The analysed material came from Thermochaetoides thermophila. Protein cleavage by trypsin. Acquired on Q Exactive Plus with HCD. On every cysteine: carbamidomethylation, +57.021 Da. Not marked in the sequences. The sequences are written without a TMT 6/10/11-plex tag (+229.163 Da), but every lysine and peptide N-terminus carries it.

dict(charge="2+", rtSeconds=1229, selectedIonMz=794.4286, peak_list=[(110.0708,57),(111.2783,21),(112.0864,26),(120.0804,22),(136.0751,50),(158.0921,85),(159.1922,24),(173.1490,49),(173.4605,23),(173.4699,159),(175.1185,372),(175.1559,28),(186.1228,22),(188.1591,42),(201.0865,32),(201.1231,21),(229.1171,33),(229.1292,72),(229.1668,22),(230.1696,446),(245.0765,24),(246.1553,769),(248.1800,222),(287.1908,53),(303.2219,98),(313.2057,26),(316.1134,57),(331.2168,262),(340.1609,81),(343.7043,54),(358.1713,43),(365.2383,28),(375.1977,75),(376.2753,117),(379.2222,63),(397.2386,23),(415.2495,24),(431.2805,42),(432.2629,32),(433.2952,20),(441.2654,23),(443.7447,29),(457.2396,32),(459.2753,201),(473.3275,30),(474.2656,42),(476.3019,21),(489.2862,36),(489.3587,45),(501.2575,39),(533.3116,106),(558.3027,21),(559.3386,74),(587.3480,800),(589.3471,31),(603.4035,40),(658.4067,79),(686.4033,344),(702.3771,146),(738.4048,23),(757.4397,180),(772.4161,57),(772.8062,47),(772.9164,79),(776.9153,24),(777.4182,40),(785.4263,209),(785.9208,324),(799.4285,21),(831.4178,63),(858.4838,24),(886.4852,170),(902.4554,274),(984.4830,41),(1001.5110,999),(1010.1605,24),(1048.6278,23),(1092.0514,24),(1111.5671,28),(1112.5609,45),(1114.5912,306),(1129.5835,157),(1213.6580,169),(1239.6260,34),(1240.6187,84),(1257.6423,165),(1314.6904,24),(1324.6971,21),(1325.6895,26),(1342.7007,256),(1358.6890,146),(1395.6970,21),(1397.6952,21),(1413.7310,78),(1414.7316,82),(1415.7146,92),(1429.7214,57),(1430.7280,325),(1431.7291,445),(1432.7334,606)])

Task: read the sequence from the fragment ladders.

Precursor record: m/z 794.4286 | charge 2+ | neutral mass 1586.843 Da.

From a start of water plus a proton (19.018), the y ions read from the C-terminal end:
y1 175.1185: +156.1007 = R
y2 246.1553: +71.0368 = A
y3 375.1977: +129.0424 = E
y4 474.2656: +99.0679 = V
y5 587.3480: +113.0824 = L/I
y6 702.3771: +115.0291 = D
y7 831.4178: +129.0407 = E
y8 902.4554: +71.0376 = A
y10 1129.5835: +227.1281 = a mass that would fit A + R, or L/I + N, or Q + V
y11 1257.6423: +128.0588 = Q
Subtract the last y ion from the whole peptide (MH+): 330.21 = T with the terminal +229.16

From the N-terminus, the b series, with one proton (1.007) as its origin:
b1 331.2168: +330.2095 = T with the terminal +229.16
b2 459.2753: +128.0585 = Q
b4 686.4033: +227.1280 = a mass that would fit A + R, or L/I + N, or Q + V
b5 757.4397: +71.0364 = A
b6 886.4852: +129.0455 = E
b7 1001.5110: +115.0258 = D
b8 1114.5912: +113.0802 = L/I
b9 1213.6580: +99.0668 = V
b10 1342.7007: +129.0427 = E
b11 1413.7310: +71.0303 = A
Spacing between the final b ion and MH+ minus water: 156.11 = R

Reading, N- to C-terminus: TQ[gap 227.1280]AEDLVEAR (unresolved stretches are given as masses). L is written for L/I.

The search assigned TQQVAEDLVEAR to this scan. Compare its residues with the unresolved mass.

The gap of 227.1280 is QV, calculated 227.127.
Its calculated mass is 1586.847 Da, and the precursor gives 1586.843.

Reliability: almost certain, 99%
Explained peaks: 112.09 -> R-NH3 immonium, 158.09 -> y1-NH3, 175.12 -> y1, 201.09 -> internal AE, 201.12 -> internal DL-CO, 229.12 -> internal DL, 229.13 -> y2-NH3, 230.17 -> cleaved tag, 245.08 -> internal ED, 246.16 -> y2, 303.22 -> a1, 316.11 -> internal AED, 331.22 -> b1, 358.17 -> y3-NH3, 375.20 -> y3, 431.28 -> a2, 441.27 -> b2-H2O, 457.24 -> y4-NH3, 459.28 -> b2, 474.27 -> y4, 559.34 -> a3, 587.35 -> y5, 658.41 -> a4, 686.40 -> b4, 702.38 -> y6, 757.44 -> b5, 785.43 -> parent-H2O++, 785.92 -> parent-NH3++, 831.42 -> y7, 858.48 -> a6, 886.49 -> b6, 902.46 -> y8, 984.48 -> b7-NH3, 1001.51 -> b7, 1111.57 -> y10-H2O, 1112.56 -> y10-NH3, 1114.59 -> b8, 1129.58 -> y10, 1213.66 -> b9, 1239.63 -> y11-H2O, 1240.62 -> y11-NH3, 1257.64 -> y11, 1324.70 -> b10-H2O, 1325.69 -> b10-H2O M+1, 1342.70 -> b10, 1413.73 -> b11, 1414.73 -> b11 M+1